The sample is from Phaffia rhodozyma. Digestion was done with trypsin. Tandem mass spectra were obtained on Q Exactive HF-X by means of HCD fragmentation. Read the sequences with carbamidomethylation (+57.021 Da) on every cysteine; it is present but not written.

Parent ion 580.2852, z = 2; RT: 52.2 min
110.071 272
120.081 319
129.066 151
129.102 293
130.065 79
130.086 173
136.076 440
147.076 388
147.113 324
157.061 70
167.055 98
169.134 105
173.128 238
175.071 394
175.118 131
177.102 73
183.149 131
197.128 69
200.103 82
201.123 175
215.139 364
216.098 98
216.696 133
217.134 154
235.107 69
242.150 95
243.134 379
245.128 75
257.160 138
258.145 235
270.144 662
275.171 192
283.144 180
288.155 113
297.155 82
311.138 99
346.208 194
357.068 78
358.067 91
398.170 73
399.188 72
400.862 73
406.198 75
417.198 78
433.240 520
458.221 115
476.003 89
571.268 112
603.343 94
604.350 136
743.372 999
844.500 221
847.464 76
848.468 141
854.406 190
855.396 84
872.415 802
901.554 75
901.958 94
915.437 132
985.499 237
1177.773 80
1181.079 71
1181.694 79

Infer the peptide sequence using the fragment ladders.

The precursor ion at m/z 580.2852 carries charge 2+, so its neutral mass is 1158.556 Da.

y-ion series, C-terminus onward, starting at 19.018 (water plus a proton):
y1 147.113: +128.095 = K
y2 275.171: +128.058 = Q
y3 346.208: +71.037 = A
y4 433.240: +87.032 = S
y6 743.372: +310.132 = a gap, perhaps F + Y
y7 872.415: +129.043 = E
y8 985.499: +113.084 = L/I
Difference between MH+ and the last y ion: 174.06 = a mass that would fit S + S

In the b series, reading runs from the N-terminus and begins at a proton (1.007):
b2 175.071: +174.064 = a mass that would fit S + S
b3 288.155: +113.084 = L/I
b4 417.198: +129.043 = E

These singly charged ions give only part of the sequence: [174.064 Da]LE[310.132 Da]SAQK. L stands for leucine or isoleucine, which have the same mass.

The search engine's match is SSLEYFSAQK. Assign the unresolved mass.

174.064: SS, 174.064 by calculation
310.132: YF, 310.132 by calculation
Its calculated mass is 1158.556 Da, and the precursor gives 1158.556.

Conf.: 99%
Assignments: 120.08 = F immonium; 129.10 = y1-H2O; 130.09 = y1-NH3; 136.08 = Y immonium; 147.08 = a2; 147.11 = y1; 157.06 = b2-H2O; 173.13 = int SL-CO; 175.07 = b2; 200.10 = int AQ; 201.12 = int SL; 215.14 = int LE-CO; 235.11 = int FS; 243.13 = int LE; 257.16 = y2-H2O; 258.15 = y2-NH3; 270.14 = b3-H2O; 275.17 = y2; 283.14 = int YF-CO; 288.16 = b3; 311.14 = int YF; 346.21 = y3; 398.17 = int YFS; 399.19 = b4-H2O; 406.20 = int LEY; 417.20 = b4; 433.24 = y4; 743.37 = y6; 854.41 = y7-H2O; 872.42 = y7; 985.50 = y8